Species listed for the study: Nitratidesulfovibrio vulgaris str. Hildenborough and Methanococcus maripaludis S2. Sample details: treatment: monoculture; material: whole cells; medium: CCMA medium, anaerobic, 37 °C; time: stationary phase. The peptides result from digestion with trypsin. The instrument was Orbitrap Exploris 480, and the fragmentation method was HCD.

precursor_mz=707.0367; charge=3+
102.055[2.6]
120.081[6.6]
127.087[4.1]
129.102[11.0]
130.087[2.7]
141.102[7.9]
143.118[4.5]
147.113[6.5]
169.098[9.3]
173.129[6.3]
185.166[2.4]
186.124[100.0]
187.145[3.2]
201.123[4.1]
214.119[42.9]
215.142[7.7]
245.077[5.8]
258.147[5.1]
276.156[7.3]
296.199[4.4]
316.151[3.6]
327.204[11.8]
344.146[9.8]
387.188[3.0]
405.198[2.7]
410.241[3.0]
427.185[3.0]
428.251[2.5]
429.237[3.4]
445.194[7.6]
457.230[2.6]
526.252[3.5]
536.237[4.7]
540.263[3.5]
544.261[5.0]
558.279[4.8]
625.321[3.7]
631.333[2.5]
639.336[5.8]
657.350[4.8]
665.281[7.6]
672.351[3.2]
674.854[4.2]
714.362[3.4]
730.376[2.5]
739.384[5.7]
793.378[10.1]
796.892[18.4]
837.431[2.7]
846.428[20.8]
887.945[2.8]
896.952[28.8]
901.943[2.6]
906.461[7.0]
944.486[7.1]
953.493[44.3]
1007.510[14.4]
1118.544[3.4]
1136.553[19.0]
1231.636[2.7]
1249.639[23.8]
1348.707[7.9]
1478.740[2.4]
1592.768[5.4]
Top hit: NVLTVDEVLETLKEMEEK
Confidence: 99%
Modified residues: none; Error: +5.5 ppm; Matched intensity: 83%; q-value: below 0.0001; Protein's organism: Methanococcus maripaludis; Neutral mass: 2118.088 Da; Order not shown by the fragments: N1-V2
Peak assignments: {"a2": 186.124, "y16²⁺": 953.493, "b2": 214.119, "y15²⁺": 896.952, "y10": 1249.639, "y14²⁺": 846.428, "y9": 1136.553, "y13²⁺": 796.892, "y8": 1007.510, "b3": 327.204, "y1-H2O": 129.102, "y6": 793.378, "int VDE": 344.146, "y11": 1348.707, "y5": 665.281, "int TVDE": 445.194, "y2": 276.156, "y16-H2O²⁺": 944.486, "y7": 906.461, "y1": 147.113, "int TV-CO": 173.129, "int DE": 245.077, "y12²⁺": 739.384, "y13": 1592.768, "y2-H2O": 258.147, "y4": 536.237, "y11²⁺": 674.854, "int TV": 201.123, "y10²⁺": 625.321, "int TVD": 316.151, "int LTVD": 429.237, "y9-H2O": 1118.544, "b4-H2O": 410.241, "y3-H2O": 387.188, "y15-H2O²⁺": 887.945, "y10-H2O": 1231.636, "y3": 405.198, "y1-NH3": 130.087, "immonium E": 102.055, "int DEVL": 457.230, "y12-H2O²⁺": 730.376, "b4": 428.251}